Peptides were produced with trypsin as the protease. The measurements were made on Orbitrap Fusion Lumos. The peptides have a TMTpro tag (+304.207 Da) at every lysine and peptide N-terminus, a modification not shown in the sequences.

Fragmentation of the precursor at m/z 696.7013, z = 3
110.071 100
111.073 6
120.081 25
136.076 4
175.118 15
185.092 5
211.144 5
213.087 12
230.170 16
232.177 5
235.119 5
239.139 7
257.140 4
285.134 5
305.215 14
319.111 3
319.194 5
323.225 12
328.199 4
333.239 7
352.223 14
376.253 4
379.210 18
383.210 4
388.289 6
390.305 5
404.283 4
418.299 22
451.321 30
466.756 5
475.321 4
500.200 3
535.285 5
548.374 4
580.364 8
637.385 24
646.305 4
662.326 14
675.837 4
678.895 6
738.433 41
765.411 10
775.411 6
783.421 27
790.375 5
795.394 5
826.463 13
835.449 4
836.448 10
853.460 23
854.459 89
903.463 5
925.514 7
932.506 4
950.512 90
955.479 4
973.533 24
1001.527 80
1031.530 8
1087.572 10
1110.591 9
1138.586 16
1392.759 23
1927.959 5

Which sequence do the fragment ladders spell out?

Precursor m/z 696.7013 at 3+ works out to 2087.082 Da neutral mass.

y ions read from the C-terminal end; the starting point is water plus a proton (19.018):
y1 451.321: +432.303 = K(+304.21)
y2 580.364: +129.043 = E
y3 637.385: +57.021 = G
y4 738.433: +101.048 = T
y5 853.460: +115.027 = D
y6 950.512: +97.052 = P
y7 1087.572: +137.060 = H
Delta (MH+ - last y): 1000.52 = a stretch of undetermined residues

In the b series, reading runs from the N-terminus and begins at a proton (1.007):
b1 418.299: +417.292 = L/I with the terminal +304.21
b? 783.421: +365.122 = a stretch of undetermined residues
b? 854.459: +71.038 = A
b? 1001.527: +147.068 = F
b? 1138.586: +137.059 = H

Sequence with mass gaps: L[365.122]AFHPDTGEK. Read L as L or I.

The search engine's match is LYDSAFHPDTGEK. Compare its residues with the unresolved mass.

YDS weighs 365.122, for the gap of 365.122.
Peptide mass: 2087.082 Da (calculated).

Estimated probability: 99%
Identified fragments:
m/z 451.321: y1 +K
m/z 580.364: y2 +E
m/z 637.385: y3 +G
m/z 319.194: y3^2
m/z 738.433: y4 +T
m/z 853.460: y5 +D
m/z 950.512: y6 +P
m/z 1087.572: y7 +H
m/z 418.299: b1 +L
m/z 783.421: b4 +YDS
m/z 854.459: b5 +A
m/z 1001.527: b6 +F
m/z 1138.586: b7 +H
m/z 675.837: b9^2 +PD
m/z 835.449: y5-18
m/z 932.506: y6-18
m/z 466.756: y6-18^2
m/z 535.285: y7-18^2
m/z 765.411: b4-18
m/z 836.448: b5-18
m/z 390.305: a1
m/z 826.463: a5
m/z 973.533: a6
m/z 1110.591: a7
m/z 185.092: int. PD-28
m/z 213.087: int. PD
m/z 235.119: int. HP
m/z 257.140: int. FH-28
m/z 285.134: int. FH
m/z 500.200: int. PDTGE
m/z 110.071: immonium H
m/z 120.081: immonium F
m/z 136.076: immonium Y
m/z 305.215: intact tag
m/z 111.073: immonium H M+1